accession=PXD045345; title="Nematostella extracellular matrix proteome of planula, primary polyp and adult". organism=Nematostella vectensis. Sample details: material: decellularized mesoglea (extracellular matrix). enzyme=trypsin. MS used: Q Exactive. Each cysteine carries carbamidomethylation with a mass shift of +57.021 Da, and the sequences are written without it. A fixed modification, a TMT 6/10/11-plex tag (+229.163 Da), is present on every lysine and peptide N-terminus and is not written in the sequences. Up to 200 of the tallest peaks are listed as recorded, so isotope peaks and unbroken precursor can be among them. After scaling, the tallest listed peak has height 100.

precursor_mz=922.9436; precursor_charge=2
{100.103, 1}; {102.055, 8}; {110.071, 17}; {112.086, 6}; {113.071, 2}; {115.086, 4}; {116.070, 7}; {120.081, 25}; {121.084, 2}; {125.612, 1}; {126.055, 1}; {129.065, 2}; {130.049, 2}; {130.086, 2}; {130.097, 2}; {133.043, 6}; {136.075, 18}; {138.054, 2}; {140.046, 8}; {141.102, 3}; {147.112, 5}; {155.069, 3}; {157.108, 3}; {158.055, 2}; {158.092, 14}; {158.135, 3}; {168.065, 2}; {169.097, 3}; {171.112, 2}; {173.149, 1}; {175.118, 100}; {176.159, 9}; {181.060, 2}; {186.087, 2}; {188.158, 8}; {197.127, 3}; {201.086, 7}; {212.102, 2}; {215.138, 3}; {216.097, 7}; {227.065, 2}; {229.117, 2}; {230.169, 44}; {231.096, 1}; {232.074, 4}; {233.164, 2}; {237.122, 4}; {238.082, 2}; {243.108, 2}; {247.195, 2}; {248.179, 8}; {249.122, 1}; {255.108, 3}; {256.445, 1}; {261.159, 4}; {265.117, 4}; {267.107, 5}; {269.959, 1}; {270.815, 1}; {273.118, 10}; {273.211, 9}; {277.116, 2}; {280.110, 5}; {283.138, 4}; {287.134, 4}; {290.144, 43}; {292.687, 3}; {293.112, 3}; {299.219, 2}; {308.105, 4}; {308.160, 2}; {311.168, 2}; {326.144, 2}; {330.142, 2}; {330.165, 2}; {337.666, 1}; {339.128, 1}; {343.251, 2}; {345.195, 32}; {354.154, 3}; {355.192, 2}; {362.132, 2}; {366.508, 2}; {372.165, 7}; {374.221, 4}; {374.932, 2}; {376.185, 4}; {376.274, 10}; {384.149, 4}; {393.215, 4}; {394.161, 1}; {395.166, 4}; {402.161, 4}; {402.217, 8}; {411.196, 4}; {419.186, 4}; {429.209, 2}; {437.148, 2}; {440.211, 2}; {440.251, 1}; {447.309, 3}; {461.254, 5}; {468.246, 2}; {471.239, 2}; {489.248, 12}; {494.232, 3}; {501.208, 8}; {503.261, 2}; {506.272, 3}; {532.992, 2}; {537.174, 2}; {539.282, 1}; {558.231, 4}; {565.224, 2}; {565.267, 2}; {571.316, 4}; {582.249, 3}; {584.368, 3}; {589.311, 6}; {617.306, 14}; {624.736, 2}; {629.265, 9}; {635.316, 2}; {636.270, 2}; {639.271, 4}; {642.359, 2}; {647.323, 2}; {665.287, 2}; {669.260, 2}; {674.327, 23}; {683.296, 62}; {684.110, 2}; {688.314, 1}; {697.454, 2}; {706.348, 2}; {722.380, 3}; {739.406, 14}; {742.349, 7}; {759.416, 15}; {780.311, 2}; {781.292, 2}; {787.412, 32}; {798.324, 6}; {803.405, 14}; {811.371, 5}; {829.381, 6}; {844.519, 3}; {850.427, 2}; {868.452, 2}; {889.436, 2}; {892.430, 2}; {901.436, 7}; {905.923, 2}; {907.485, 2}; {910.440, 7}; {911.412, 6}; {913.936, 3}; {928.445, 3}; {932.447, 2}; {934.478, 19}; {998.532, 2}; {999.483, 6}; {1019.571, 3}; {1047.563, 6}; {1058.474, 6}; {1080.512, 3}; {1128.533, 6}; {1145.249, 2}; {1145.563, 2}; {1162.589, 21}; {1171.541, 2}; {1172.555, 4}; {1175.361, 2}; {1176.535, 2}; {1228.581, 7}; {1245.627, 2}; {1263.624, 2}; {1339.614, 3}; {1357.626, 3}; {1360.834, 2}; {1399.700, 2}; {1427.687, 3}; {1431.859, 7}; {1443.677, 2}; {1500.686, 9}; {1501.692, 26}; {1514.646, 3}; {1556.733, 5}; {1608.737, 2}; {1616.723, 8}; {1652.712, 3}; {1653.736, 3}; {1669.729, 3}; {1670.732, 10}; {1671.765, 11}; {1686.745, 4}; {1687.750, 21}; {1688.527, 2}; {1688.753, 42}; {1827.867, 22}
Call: DGSQGLFLDTYEDR [firm, 99%]
Modifications: only the fixed ones
Molecular formula: C77[13C]4H122N19[15N]O29
Mass error: -3.5 ppm
Share of listed intensity explained: 52%
Source protein: Electron transfer flavoprotein-ubiquinone oxidoreductase (NEMVEDRAFT_v1g228390, A7RNA5)
Protein positions: 415-428
Organism: Nematostella vectensis
Interpreted peaks:
mz,ion
175.118,y1 +R
290.144,y2 +D
419.186,y3 +E
582.249,y4 +Y
683.296,y5 +T
798.324,y6 +D
911.412,y7 +L
1058.474,y8 +F
1228.581,y10 +GL
1443.677,y12 +SQ
1500.686,y13 +G
345.195,b1 +D
402.217,b2 +G
489.248,b3 +S
617.306,b4 +Q
674.327,b5 +G
787.412,b6 +L
934.478,b7 +F
1047.563,b8 +L
1162.589,b9 +D
1263.624,b10 +T
157.108,y1-H2O
158.092,y1-NH3
273.118,y2-NH3
402.161,y3-NH3
565.224,y4-NH3
665.287,y5-H2O
780.311,y6-H2O
781.292,y6-NH3
1339.614,y11-NH3
471.239,b3-H2O
1145.563,b9-NH3
1245.627,b10-H2O
1653.736,b13-NH3
374.221,a2
461.254,a3
589.311,a4
759.416,a6
1019.571,a8
913.936,prec-H2O++
171.112,internal GL
186.087,internal QG
216.097,internal SQ
229.117,internal LD
233.164,internal LF-CO
237.122,internal TY-CO
261.159,internal LF
265.117,internal TY
293.112,internal YE
330.165,internal LDT
376.185,internal FLD
394.161,internal TYE
102.055,E immonium
112.086,R-NH3 immonium
120.081,F immonium
136.075,Y immonium
230.169,whole tag
121.084,F immonium isotope